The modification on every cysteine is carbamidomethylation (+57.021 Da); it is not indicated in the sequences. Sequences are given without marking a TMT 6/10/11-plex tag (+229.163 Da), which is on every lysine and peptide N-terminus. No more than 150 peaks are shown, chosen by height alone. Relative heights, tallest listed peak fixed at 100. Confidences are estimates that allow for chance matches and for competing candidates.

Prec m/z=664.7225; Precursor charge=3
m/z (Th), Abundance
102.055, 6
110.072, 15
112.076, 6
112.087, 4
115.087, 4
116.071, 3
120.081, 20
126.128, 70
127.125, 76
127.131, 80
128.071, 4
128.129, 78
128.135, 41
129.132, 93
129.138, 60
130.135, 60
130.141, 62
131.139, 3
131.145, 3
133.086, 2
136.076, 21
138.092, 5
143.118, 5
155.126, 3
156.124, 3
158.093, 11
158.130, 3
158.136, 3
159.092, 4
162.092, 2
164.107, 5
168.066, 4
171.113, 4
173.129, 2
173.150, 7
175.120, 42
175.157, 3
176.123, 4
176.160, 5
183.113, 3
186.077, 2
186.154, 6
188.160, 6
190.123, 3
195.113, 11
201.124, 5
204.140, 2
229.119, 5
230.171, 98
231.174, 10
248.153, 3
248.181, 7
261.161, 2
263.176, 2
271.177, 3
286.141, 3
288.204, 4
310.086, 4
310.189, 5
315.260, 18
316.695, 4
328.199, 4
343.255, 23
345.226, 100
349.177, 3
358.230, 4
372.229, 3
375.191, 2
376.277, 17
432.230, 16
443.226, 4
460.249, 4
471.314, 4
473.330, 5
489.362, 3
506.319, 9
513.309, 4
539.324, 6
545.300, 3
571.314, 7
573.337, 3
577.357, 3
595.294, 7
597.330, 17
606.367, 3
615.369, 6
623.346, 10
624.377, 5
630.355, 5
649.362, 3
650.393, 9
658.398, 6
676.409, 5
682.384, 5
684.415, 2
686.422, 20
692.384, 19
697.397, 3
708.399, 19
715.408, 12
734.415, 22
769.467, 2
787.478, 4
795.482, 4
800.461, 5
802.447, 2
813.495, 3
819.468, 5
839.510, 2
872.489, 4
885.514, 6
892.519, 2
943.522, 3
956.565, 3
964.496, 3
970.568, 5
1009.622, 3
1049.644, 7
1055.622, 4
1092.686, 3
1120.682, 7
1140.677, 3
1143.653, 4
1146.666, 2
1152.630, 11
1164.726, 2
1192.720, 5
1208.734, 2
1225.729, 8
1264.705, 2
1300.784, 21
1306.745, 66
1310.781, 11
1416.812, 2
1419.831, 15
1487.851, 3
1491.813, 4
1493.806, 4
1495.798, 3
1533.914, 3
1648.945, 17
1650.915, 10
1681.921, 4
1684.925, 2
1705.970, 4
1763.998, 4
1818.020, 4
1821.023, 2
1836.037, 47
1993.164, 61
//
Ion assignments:
ion	m/z
y1	175.120
y2	288.204
y3	345.226
y4	460.249
y5	573.337
y6	686.422
y8	872.489
y9	943.522
y10	1300.784
b1	343.255
b2	506.319
b3	577.357
b4	692.384
b5	1049.644
b6	1120.682
b8	1306.745
b9	1419.831
y1-NH3	158.093
y2-NH3	271.177
y3-NH3	328.199
y4-NH3	443.226
a1	315.260
a6	1092.686
internal IDG	286.141
internal ADKA	615.369
imm. R-NH3	112.087
imm. Y	136.076
tag ion	230.171
reporter ion	126.128
reporter ion	127.125
reporter ion	127.131
reporter ion	128.129
reporter ion	128.135
reporter ion	129.132
reporter ion	129.138
reporter ion	130.135
reporter ion	130.141
reporter ion	131.139
reporter ion	131.145
y1 M+1	176.123
tag ion M+1	231.174
Best match: IYADKAADIIDGLR (confidence 0.99)
Calculated monoisotopic mass: 1991.1457 Da
Precursor error: -0.0 ppm
Backbone bonds with an ion: 12 of 13
Protein: Paired amphipathic helix protein Sin3a (SIN3A, Q96ST3)
Protein positions: 672-685
Species: Homo sapiens
Precursor neutral mass: 1991.146 Da

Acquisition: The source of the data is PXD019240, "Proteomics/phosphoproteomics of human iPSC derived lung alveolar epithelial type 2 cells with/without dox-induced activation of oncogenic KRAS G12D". The sample is from Homo sapiens. The sample: strain: iPSC line with NKX2-1 GFP and SFTPC tdTomato reporters; material: iPSC-derived alveolar epithelial type 2 cells; genotype: doxycycline-inducible KRAS G12D in AAVS1; extract: whole proteome; tmt mix: doxycycline vs vehicle. The proteins had been digested by trypsin. Mass spectrometer used: Q Exactive HF-X. Fragment peaks have been charge-reduced to 1+ wherever their charge could be determined.